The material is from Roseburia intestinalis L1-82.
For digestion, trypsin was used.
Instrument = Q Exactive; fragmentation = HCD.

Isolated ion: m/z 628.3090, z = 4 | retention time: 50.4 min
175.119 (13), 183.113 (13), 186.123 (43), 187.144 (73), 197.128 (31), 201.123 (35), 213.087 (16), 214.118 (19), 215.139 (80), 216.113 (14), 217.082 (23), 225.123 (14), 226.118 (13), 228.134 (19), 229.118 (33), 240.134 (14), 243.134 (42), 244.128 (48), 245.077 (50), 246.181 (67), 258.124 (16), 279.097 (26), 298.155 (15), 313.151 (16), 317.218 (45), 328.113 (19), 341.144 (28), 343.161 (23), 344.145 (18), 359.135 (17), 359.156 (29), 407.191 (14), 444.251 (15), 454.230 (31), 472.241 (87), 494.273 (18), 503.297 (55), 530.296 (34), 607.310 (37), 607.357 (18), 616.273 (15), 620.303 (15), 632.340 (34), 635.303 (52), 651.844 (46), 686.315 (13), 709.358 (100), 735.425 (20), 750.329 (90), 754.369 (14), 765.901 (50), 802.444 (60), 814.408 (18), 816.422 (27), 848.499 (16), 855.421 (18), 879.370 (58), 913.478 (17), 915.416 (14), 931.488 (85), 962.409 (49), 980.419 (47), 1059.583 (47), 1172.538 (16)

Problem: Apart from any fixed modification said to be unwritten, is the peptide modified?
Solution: Modifications to report: none.

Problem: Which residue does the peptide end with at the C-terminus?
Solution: The residue is lysine (K).

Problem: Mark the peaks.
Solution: 246.181 = y2, 317.218 = y3, 503.297 = y4, 632.340 = y5, 802.444 = y7, 931.488 = y8, 1059.583 = y9, 530.296 = y9++, 651.844 = y11++, 709.358 = y12++, 765.901 = y13++, 816.422 = y14++, 244.128 = b2, 359.156 = b3, 472.241 = b4, 635.303 = b5, 750.329 = b6, 879.370 = b7, 980.419 = b8, 913.478 = y8-H2O, 226.118 = b2-H2O, 341.144 = b3-H2O, 454.230 = b4-H2O, 962.409 = b8-H2O, 607.310 = a5, 187.144 = internal TL-CO, 197.128 = internal TL-H2O, 201.123 = internal DL-CO, 215.139 = internal TL, 217.082 = internal DE-CO, 225.123 = internal IE-H2O, 229.118 = internal DL, 243.134 = internal IE, 245.077 = internal DE, 258.124 = internal WA, 279.097 = internal YD, 344.145 = internal DDL, 359.135 = internal DGW

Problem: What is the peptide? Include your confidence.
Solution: KDDLYDETLDGWKEGIEWAVK (prob. 99%)

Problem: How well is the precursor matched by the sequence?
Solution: The mass error is +2.2 ppm, as the calculated m/z is 628.3076.

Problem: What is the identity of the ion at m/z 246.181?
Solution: m/z 246.181: y2, the last 2 residues (VK), charge 1+.

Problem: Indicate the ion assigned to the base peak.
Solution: The peak at m/z 709.358 belongs to y12++, i.e. the last 12 residues (DGWKEGIEWAVK), charge 2+.